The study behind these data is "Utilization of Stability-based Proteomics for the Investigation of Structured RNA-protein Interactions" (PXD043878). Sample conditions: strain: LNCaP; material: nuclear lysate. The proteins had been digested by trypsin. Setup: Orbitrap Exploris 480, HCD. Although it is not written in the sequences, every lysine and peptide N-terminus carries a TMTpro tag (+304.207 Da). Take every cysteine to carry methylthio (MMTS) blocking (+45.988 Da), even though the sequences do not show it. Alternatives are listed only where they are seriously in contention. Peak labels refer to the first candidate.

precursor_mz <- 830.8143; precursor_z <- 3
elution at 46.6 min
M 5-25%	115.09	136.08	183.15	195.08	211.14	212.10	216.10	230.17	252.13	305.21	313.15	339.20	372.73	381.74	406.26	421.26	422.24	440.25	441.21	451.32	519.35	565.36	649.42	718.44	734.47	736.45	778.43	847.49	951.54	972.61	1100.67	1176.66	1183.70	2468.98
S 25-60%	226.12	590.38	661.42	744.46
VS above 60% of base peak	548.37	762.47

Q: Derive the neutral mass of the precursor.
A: Neutral mass = 3 × (m/z − 1.00728) = 2489.421 Da.

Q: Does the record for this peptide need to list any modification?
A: No, there is none to report.

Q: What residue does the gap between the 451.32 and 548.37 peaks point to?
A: The two peaks differ by 97.05; this matches proline (P), residue mass 97.05.

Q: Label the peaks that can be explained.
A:
451.32 → y1
548.37 → y2
649.42 → y3
736.45 → y4
951.54 → y6
1176.66 → y8
406.26 → b1
519.35 → b2
590.38 → b3
661.42 → b4
762.47 → b5
972.61 → b7
1100.67 → b8
718.44 → y4-H2O
847.49 → y5-NH3
744.46 → b5-H2O
1183.70 → b9-H2O
734.47 → a5
183.15 → int. PI-CO
211.14 → int. PI
216.10 → int. QS
226.12 → int. PQ
313.15 → int. PQS
339.20 → int. PIQ
440.25 → int. TPIQ
441.21 → int. PQSQ
305.21 → intact tag

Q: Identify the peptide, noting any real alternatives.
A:
#1 TIAATPIQTLPQSQSTPK	firm